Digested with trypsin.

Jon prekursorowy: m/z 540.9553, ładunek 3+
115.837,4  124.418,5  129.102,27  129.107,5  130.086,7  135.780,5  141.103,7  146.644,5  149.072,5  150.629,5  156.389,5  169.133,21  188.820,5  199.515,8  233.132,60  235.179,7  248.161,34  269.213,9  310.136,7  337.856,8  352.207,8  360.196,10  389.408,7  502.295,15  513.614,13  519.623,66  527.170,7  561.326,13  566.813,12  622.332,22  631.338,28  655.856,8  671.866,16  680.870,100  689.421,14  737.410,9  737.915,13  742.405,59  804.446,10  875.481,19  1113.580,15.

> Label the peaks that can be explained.
248.161: y2, 561.326: y5, 689.421: y6, 804.446: y7, 875.481: y8, 502.295: y9^2, 566.813: y10^2, 631.338: y11^2, 680.870: y12^2, 737.410: y13^2, 360.196: b3, 129.102: y1-H2O, 130.086: y1-NH3, 622.332: y11-H2O^2, 671.866: y12-H2O^2, 233.132: a2, 519.623: prec-CH4SO^3, 737.915: y13^2 isotope

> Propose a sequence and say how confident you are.
M(ox)IVEEKADKALETK (prob. 99%)